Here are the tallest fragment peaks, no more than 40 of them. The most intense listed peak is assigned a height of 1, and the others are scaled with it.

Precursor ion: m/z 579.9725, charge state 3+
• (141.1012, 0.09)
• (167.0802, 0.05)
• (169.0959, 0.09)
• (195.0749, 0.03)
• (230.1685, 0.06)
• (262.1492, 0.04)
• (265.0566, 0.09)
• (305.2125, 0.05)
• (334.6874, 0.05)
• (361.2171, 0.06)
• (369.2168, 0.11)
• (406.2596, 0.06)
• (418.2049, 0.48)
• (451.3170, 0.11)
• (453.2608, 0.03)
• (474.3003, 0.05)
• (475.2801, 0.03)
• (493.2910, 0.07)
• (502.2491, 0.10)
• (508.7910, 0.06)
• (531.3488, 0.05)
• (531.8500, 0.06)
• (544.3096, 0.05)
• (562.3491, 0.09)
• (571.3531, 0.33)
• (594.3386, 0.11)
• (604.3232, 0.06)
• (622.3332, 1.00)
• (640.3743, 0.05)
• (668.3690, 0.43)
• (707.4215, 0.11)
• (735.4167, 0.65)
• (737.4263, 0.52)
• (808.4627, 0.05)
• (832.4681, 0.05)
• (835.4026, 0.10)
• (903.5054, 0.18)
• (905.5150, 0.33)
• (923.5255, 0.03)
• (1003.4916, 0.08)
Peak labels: 262.1492 [y2 +SR], 361.2171 [y3 +V], 474.3003 [y4 +I], 571.3531 [y5 +P], 835.4026 [y7 +PS(ph)], 418.2049 [y7(2+)], 1003.4916 [y9 +PA], 502.2491 [y9(2+)], 406.2596 [b1 +(tmtpro)-T], 493.2910 [b2 +S], 622.3332 [b3 +E], 735.4167 [b4 +I], 832.4681 [b5 +P], 903.5054 [b6 +A], 640.3743 [y6-H3PO4], 737.4263 [y7-H3PO4], 369.2168 [y7-H3PO4(2+)], 808.4627 [y8-H3PO4], 905.5150 [y9-H3PO4], 453.2608 [y9-H3PO4(2+)], 475.2801 [b2-H2O], 604.3232 [b3-H2O], 594.3386 [a3], 707.4215 [a4], 141.1012 [internal-PA-CO], 169.0959 [internal-PA], 265.0566 [internal-PS(ph)], 305.2125 [intact tag]
Matches:
#1 (tmtpro)-TSEIPAPS(ph)PIVSR: confident
Mods: a TMTpro tag on the N-terminus and phosphorylation on S8; Chemical formula: C67[13C]7H126N17[15N]2O26P; Theoretical neutral mass: 1736.9035 Da; Error: -4.5 ppm; Share of listed intensity explained: 82%; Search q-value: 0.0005; Precursor neutral mass: 1736.896 Da

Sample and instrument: Recorded for this sample: fraction: 6. Protease for the digest: trypsin. Fragmentation technique: HCD.